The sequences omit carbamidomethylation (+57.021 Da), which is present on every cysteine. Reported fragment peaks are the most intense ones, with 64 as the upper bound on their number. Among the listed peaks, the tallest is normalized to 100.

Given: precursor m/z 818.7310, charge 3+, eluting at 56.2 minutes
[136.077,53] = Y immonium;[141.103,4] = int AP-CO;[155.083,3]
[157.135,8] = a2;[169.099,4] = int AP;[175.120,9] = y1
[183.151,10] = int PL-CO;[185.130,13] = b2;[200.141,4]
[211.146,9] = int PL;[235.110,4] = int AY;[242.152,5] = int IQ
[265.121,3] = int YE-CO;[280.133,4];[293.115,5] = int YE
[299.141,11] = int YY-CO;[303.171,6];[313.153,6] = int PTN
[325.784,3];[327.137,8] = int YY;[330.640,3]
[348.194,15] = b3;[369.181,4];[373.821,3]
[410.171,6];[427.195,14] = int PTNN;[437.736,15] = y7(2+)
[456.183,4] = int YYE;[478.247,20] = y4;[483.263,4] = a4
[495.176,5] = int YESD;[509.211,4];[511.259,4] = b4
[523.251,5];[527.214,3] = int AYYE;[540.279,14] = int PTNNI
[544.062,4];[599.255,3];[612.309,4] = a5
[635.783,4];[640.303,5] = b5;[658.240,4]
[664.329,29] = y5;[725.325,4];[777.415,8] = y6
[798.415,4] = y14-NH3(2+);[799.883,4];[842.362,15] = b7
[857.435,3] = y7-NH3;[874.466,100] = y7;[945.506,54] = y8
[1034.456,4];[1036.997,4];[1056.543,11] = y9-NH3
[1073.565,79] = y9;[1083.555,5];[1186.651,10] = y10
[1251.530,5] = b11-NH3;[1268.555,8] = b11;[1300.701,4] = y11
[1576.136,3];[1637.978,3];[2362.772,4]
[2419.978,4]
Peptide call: LAYYESDPTNNIQAPLWTMAR
How sure: 99%
Monoisotopic mass: 2453.1685 Da
Mass error: +1.1 ppm
Backbone bonds with an ion: 14 of 20
Precursor neutral mass: 2453.171 Da

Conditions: Protease for the digest: trypsin. For these measurements the instrument was Orbitrap Exploris 480 and fragmentation was done by HCD.